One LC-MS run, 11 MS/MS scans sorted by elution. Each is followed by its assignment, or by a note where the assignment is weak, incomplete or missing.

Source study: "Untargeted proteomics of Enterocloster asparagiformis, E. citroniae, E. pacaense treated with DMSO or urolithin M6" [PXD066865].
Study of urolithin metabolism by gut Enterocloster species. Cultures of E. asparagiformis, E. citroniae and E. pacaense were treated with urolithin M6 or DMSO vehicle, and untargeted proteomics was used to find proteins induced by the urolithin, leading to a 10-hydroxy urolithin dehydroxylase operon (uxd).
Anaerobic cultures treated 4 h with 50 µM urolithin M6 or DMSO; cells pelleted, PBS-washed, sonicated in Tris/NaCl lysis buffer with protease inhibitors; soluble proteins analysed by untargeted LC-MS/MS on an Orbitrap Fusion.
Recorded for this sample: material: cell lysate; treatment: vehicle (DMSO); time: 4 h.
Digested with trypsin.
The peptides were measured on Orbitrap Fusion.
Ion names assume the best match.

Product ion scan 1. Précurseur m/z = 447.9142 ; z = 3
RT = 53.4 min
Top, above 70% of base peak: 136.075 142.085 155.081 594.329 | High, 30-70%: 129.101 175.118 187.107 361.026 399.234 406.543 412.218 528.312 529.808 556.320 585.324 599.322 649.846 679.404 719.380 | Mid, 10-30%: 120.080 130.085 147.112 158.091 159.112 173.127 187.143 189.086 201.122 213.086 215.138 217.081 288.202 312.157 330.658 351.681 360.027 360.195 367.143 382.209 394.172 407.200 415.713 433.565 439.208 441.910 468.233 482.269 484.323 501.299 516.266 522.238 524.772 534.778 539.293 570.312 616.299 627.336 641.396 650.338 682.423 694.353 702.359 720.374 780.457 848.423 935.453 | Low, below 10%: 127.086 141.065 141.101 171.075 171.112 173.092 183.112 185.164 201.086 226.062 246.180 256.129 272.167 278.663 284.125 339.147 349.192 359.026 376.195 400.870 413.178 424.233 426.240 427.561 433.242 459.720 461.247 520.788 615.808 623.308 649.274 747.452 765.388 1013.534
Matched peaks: no assignments
Candidates: not identified

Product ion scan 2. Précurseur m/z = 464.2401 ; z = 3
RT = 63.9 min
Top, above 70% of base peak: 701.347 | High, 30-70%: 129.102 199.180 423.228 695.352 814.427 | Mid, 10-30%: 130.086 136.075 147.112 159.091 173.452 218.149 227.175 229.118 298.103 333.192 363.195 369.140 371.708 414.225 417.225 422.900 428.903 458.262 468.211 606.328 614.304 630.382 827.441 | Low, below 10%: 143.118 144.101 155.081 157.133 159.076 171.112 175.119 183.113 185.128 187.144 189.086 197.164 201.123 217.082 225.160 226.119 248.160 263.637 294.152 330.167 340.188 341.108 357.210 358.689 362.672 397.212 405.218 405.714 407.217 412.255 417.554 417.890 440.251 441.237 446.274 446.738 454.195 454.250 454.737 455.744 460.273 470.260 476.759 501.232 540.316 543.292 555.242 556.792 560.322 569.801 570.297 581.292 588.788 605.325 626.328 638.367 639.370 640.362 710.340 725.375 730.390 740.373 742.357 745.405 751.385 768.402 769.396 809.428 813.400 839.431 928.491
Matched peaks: no assignments
Candidates: no reliable match

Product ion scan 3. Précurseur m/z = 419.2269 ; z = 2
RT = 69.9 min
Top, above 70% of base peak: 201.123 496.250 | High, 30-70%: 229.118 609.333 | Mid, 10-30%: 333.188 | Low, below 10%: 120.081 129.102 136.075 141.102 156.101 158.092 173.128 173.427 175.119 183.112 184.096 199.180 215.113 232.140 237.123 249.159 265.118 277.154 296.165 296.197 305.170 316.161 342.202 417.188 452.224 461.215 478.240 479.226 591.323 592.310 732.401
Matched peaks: 175.119 is y1 +R, 232.140 is y2 +G, 333.188 is y3 +T, 496.250 is y4 +Y, 609.333 is y5 +I, 305.170 is y5++, 229.118 is b2 +DL, 342.202 is b3 +I, 158.092 is y1-NH3, 215.113 is y2-NH3, 316.161 is y3-NH3, 478.240 is y4-H2O, 479.226 is y4-NH3, 591.323 is y5-H2O, 592.310 is y5-NH3, 296.165 is y5-H2O++, 201.123 is a2, 237.123 is YT-CO internal, 249.159 is IY-CO internal, 265.118 is YT internal, 277.154 is IY internal, 136.075 is imm(Y)
Candidates:
1) DLIYTGR, high
Elemental formula: C37H60N10O12 | Share of listed intensity explained: 93%

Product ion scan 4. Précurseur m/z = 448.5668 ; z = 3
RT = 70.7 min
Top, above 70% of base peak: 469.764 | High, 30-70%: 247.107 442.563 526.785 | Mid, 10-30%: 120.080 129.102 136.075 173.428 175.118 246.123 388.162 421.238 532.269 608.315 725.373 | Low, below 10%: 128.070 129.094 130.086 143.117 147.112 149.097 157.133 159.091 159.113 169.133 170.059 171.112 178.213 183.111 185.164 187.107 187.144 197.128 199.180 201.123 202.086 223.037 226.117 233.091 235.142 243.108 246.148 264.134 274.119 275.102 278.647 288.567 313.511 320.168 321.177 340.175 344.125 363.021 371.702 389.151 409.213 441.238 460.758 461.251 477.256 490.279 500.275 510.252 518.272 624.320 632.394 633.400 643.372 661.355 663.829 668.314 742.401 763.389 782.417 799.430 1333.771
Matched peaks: 175.118 is y1 +R, 321.177 is y4++ +FYR, 742.401 is y5 +T, 371.702 is y5++, 421.238 is y6++ +V, 469.764 is y7++ +P, 313.511 is y7+++, 526.785 is y8++ +N, 608.315 is y9++ +Y, 477.256 is y3-NH3, 624.320 is y4-NH3, 725.373 is y5-NH3, 460.758 is y7-H2O++, 461.251 is y7-NH3++, 518.272 is y8-NH3++, 274.119 is b2-H2O, 275.102 is b2-NH3, 388.162 is b3-H2O, 389.151 is b3-NH3, 264.134 is a2, 442.563 is precursor-H2O+++, 169.133 is PV-CO internal, 183.111 is VT-H2O internal, 197.128 is PV internal, 201.123 is VT internal, 120.080 is imm(F), 136.075 is imm(Y)
Candidates:
1) QYNPVTFYRR, very high
Elemental formula: C62H90N18O16 | Share of listed intensity explained: 58%

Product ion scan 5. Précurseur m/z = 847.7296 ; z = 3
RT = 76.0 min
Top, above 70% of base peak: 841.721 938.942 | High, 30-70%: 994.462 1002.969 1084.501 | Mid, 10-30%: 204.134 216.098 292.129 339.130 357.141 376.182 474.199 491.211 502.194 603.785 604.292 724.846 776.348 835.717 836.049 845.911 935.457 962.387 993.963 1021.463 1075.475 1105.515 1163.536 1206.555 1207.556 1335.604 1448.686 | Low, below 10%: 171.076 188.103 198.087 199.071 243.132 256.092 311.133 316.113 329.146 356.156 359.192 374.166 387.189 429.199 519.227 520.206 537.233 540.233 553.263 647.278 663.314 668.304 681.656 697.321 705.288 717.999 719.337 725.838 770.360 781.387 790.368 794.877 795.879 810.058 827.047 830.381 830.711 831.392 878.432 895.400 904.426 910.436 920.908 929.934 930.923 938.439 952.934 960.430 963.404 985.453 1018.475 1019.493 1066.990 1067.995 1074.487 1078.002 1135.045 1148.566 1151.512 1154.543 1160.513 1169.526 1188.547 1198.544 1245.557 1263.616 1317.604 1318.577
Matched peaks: 781.387 is y6, 878.432 is y7 +P, 935.457 is y8 +G, 1148.566 is y11 +GGV, 1263.616 is y12 +D, 952.934 is y18++, 1021.463 is y19++ +H, 1078.002 is y20++ +I, 387.189 is b4, 938.439 is b9, 697.321 is b13++, 725.838 is b14++ +G, 374.166 is y3-NH3, 1154.543 is y22-NH3++, 199.071 is b2-H2O, 256.092 is b3-H2O, 794.877 is b16-H2O++, 1002.969 is b20-H2O++, 1066.990 is b21-H2O++, 359.192 is a4, 841.721 is precursor-H2O+++, 329.146 is DGGV internal
Candidates:
1) DTGLIHDEGPDKDGGVGPYVQSER, high
2) QSGTYQGEEILETSNKGDINGDGK picked at isotope +1, very low
Different peptides fit this precursor.
Elemental formula: C107H165N31O41 | Share of listed intensity explained: 25%

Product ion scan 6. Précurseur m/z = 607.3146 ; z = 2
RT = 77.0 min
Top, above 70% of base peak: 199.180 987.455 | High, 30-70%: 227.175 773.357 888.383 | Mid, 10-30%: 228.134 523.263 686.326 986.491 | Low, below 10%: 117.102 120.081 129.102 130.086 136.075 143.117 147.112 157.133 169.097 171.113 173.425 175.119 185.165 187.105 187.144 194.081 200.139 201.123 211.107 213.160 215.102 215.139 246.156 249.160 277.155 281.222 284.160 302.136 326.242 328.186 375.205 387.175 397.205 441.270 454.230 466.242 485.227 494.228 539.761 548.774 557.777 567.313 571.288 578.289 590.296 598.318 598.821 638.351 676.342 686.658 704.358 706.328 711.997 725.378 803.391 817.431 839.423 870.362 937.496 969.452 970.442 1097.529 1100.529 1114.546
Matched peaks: 175.119 is y1 +R, 246.156 is y2 +A, 466.242 is y4 +GY, 523.263 is y5 +G, 686.326 is y6 +Y, 773.357 is y7 +S, 387.175 is y7++, 888.383 is y8 +D, 987.455 is y9 +V, 494.228 is y9++, 1100.529 is y10 +I, 227.175 is b2 +II, 326.242 is b3 +V, 441.270 is b4 +D, 870.362 is y8-H2O, 969.452 is y9-H2O, 485.227 is y9-H2O++, 199.180 is a2, 598.318 is precursor-H2O++, 185.165 is IV-CO internal, 187.105 is VD-CO internal, 213.160 is IV internal, 215.102 is VD internal, 302.136 is VDS internal, 328.186 is IVD internal, 136.075 is imm(Y), 598.821 is precursor-H2O++ isotope
Candidates:
1) IIVDSYGGYAR, very high
Elemental formula: C55H84N14O17 | Share of listed intensity explained: 74%
Likely co-fragmented peptide: VQFNSAIGSYK, 2+, precursor 607.32. Ions: 147.112 is y1, 228.134 is b2, 375.205 is b3, 397.205 is y3, 454.230 is y4, 567.313 is y5, 638.351 is y6, 725.378 is y7, 839.423 is y8, 986.491 is y9, 1114.546 is y10

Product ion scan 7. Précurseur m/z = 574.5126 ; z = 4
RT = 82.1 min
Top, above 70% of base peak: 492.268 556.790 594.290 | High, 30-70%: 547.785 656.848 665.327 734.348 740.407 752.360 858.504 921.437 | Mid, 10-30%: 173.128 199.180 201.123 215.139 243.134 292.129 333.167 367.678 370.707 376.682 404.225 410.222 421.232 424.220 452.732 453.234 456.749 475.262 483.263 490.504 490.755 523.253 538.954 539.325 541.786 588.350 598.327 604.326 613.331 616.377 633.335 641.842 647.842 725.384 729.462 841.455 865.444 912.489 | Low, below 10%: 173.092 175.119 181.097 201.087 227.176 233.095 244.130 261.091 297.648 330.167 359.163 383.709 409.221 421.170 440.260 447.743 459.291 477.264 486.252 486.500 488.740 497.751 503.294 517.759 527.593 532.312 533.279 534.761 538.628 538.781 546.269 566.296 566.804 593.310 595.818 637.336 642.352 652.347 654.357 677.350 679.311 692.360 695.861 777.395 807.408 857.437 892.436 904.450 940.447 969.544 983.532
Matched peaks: no assignments
Candidates: not identified

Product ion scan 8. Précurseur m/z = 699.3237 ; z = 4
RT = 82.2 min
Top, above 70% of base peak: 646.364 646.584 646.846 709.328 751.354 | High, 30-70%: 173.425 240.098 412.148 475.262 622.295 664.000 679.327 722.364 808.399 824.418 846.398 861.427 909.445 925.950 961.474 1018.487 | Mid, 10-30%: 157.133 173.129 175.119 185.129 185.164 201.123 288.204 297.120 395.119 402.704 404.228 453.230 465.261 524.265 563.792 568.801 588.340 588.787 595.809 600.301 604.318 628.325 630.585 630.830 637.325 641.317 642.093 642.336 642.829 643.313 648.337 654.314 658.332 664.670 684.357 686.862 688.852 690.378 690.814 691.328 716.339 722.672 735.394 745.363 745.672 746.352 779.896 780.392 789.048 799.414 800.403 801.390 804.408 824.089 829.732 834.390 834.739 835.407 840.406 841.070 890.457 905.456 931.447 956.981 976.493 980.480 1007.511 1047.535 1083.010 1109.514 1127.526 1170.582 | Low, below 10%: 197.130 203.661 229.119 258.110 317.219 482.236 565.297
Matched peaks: 175.119 is y1 +R, 288.204 is y2 +L, 465.261 is y7++, 686.862 is y11++, 779.896 is y13++ +DA, 861.427 is y14++ +Y, 925.950 is y15++ +E, 961.474 is y16++ +A, 641.317 is y16+++, 1018.487 is y17++ +N, 679.327 is y17+++, 1083.010 is y18++ +E, 751.354 is y19+++ +S, 789.048 is y20+++ +L, 846.398 is y22+++ +GD, 258.110 is b2 +EQ, 628.325 is y5-NH3, 642.336 is y10-H2O++, 642.829 is y10-NH3++, 240.098 is b2-H2O, 297.120 is b3-H2O, 412.148 is b4-H2O, 780.392 is y13++ isotope
Candidates:
1) EQGDLSENAEYDAAKDEQRDIELR, very high
Elemental formula: C114H180N34O48 | Share of listed intensity explained: 29%

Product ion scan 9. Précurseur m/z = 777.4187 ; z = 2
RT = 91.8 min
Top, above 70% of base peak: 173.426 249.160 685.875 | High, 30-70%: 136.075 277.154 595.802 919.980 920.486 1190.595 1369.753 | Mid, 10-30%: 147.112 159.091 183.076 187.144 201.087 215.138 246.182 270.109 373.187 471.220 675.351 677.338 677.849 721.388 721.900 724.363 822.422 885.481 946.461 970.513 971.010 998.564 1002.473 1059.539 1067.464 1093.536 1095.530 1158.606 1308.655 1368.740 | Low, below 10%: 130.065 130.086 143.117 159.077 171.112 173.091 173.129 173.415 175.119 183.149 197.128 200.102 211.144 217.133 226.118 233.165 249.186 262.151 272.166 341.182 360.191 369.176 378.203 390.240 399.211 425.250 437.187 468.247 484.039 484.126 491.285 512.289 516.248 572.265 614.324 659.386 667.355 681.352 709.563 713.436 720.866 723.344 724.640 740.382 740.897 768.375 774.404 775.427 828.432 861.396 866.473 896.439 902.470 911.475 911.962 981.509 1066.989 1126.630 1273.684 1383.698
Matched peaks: no assignments
Candidates: no confident match

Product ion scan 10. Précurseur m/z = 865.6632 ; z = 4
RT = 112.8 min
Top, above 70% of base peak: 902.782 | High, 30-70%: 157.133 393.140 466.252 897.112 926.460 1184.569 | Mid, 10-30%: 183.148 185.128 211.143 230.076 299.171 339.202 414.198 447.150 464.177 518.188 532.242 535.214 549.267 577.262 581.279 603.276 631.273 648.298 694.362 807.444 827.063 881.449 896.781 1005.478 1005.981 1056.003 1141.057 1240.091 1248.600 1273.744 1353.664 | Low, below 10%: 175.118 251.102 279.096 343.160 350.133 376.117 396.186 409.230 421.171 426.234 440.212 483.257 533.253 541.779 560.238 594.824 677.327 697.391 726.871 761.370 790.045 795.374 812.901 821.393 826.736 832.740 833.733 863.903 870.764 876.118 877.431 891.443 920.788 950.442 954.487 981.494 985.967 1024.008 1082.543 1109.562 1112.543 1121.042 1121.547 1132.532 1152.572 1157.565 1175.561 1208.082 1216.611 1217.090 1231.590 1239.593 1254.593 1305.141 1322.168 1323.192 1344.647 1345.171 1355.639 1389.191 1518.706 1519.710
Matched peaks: no assignments
Candidates: no peptide assigned

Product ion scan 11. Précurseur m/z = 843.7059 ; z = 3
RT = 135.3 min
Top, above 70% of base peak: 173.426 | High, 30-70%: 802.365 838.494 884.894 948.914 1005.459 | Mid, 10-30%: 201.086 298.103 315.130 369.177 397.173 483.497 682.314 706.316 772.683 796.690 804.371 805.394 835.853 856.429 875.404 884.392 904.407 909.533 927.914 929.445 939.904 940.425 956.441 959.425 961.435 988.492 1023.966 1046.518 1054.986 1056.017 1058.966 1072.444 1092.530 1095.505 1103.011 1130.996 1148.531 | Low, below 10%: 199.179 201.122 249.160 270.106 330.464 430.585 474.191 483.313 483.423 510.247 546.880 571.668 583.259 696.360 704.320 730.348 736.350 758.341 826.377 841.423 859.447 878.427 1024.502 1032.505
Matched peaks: no assignments
Candidates: no peptide assigned